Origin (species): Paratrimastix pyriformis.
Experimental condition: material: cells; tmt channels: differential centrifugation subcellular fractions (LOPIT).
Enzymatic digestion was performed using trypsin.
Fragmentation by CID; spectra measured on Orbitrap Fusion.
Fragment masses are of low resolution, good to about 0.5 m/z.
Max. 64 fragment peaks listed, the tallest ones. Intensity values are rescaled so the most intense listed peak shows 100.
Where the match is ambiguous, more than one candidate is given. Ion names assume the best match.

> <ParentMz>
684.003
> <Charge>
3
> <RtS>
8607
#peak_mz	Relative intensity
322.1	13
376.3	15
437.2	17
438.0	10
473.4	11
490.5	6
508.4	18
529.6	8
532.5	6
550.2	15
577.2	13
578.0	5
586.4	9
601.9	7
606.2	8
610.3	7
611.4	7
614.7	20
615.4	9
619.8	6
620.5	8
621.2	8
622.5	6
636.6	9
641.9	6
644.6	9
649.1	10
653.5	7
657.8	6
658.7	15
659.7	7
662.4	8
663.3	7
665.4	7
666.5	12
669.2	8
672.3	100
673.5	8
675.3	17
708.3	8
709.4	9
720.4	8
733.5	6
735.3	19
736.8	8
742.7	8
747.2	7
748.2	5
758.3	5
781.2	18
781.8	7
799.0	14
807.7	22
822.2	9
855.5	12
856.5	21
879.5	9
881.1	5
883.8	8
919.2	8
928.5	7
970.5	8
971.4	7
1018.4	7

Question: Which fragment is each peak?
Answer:
614.7 b9^2
735.3 y6
437.2 y3
550.2 y4
577.2 b8-H2O^2 or b3
322.1 y2
855.5 b5
822.2 y7
586.4 b8^2
879.5 y8
970.5 b6
708.3 b4

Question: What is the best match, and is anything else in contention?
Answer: (+229.16)-LFSMFDSNGSGQIDFR
Confidence: secure

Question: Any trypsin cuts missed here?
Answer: Missed cleavages: none.

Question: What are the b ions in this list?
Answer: b4, b5, b6, b8 and b9.

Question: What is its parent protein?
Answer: EF-hand domain-containing protein (PAPYR_6433, A0ABQ8UF50), residues 81 to 96.

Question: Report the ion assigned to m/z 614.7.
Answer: The peak at m/z 614.7 is assigned to b9^2, which represents the first 9 residues (LFSMFDSNG), charge 2+.